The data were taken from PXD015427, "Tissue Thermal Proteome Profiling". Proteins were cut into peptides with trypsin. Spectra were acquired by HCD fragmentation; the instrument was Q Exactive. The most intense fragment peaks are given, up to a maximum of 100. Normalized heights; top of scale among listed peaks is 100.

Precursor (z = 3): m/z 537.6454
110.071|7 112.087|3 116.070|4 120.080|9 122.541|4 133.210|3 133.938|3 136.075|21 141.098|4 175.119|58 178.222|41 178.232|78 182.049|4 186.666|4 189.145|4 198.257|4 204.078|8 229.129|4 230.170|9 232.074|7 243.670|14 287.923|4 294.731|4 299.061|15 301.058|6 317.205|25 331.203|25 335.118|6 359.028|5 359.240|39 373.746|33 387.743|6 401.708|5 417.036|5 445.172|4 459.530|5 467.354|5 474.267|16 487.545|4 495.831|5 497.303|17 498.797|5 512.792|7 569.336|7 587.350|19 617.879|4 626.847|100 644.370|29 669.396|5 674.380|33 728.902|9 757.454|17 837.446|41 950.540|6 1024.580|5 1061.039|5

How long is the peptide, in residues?
Its length is 11 residues.

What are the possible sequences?
[TMT6plex]-RQFIYSLDLAR
ID confidence: 0.99

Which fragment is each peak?
626.847 -> b_8 2+ | 175.119 -> y_1 | 837.446 -> y_7 | 359.240 -> y_3 | 674.380 -> y_6 | 644.370 -> b_3-NH3 | 331.203 -> b_3 2+ | 136.075 -> Imm-Y | 587.350 -> y_5 | 757.454 -> b_4-NH3 | 497.303 -> b_2-NH3 | 474.267 -> y_4 | 120.080 -> Imm-F | 230.170 -> cleaved tag | 512.792 -> b_6 2+ | 569.336 -> b_7 2+ | 387.743 -> b_4 2+ | 1024.580 -> b_6 | 229.129 -> y_2-NH3 | 112.087 -> Imm-R-NH3

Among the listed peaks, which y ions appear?
y1, y3, y4, y5, y6 and y7.

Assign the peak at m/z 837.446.
m/z 837.446 is labelled y_7, which refers to the last 7 residues (YSLDLAR), charge 1+.

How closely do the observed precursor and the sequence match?
Expected m/z 537.6454; deviation 0.0 ppm.